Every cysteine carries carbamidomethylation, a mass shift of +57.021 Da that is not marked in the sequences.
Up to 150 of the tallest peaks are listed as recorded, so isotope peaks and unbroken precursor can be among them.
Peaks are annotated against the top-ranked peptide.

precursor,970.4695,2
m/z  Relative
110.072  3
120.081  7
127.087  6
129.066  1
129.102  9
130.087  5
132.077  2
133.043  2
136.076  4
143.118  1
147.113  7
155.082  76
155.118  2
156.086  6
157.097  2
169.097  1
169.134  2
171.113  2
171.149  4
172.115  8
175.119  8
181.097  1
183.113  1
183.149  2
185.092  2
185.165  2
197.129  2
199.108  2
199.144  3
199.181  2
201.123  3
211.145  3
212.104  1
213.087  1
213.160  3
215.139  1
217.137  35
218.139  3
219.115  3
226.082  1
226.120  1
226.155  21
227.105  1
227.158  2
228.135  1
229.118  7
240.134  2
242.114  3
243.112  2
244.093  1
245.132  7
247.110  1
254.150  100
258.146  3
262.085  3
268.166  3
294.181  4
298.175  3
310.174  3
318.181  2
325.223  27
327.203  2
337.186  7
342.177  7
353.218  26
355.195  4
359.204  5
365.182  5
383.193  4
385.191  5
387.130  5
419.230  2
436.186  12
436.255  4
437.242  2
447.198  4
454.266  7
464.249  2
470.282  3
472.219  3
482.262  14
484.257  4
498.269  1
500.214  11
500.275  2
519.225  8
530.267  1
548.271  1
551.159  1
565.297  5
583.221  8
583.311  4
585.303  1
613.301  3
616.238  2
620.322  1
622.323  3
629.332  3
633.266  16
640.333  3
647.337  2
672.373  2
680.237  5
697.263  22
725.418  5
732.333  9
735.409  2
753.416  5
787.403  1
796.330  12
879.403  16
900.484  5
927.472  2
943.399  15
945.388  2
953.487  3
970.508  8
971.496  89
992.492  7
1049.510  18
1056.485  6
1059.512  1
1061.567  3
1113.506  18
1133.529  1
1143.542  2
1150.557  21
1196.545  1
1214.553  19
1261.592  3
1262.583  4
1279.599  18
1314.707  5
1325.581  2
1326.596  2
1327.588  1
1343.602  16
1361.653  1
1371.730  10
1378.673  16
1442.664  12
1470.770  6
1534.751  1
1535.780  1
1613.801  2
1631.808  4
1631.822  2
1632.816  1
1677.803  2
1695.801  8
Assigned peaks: 147.113 = y1 +K | 436.186 = y3 +CE | 583.221 = y4 +M[Oxidation] | 697.263 = y5 +N | 796.330 = y6 +V | 943.399 = y7 +F | 1056.485 = y8 +L | 1113.506 = y9 +G | 1214.553 = y10 +T | 1343.602 = y11 +E | 1442.664 = y12 +V | 1695.801 = y15 +PGV | 245.132 = b2 +MI | 498.269 = b5 +PGV | 129.102 = y1-H2O | 130.087 = y1-NH3 | 258.146 = y2-H2O | 519.225 = y4-CH4SO | 633.266 = y5-CH4SO | 680.237 = y5-NH3 | 732.333 = y6-CH4SO | 879.403 = y7-CH4SO | 992.492 = y8-CH4SO | 1049.510 = y9-CH4SO | 1150.557 = y10-CH4SO | 1196.545 = y10-H2O | 1279.599 = y11-CH4SO | 1325.581 = y11-H2O | 1378.673 = y12-CH4SO | 1534.751 = y14-CH4SO | 1631.808 = y15-CH4SO | 1677.803 = y15-H2O | 217.137 = a2 | 470.282 = a5 | 254.150 = internal PGV | 268.166 = internal IPG | 318.181 = internal GLF | 353.218 = internal PGVV | 419.230 = internal TGLF | 482.262 = internal PGVVE | 551.159 = internal NM[Oxidation]CE | 583.311 = internal PGVVET | 120.081 = imm(F) | 133.043 = imm(C(cam)) | 218.139 = a2 13C | 1326.596 = y11-H2O 13C | 1632.816 = y15-CH4SO 13C
Sequences that fit: {"MIPGVVETGLFVNM[Oxidation]CEK": "confident"}
Modified residues: oxidation on M14
Molecular formula: C84H138N20O26S3
Monoisotopic mass: 1938.9253 Da
Error: -0.5 ppm
Intensity explained: 50%
Bonds covered: 12 of 16
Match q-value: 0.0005
Order taken from the database: M1-I2, P3-V5, C15-E16

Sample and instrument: The study's record names Spodoptera frugiperda and Trichoplusia ni. Sample conditions: strain: Sf21; material: cells; extract: tryptic peptides, high pH reversed-phase prefractionated; method: MaxQuant Andromeda peak list, HCD FTMS. Protease used: trypsin. Fragment m/z values are singly charged equivalents where a charge could be assigned, and as recorded otherwise.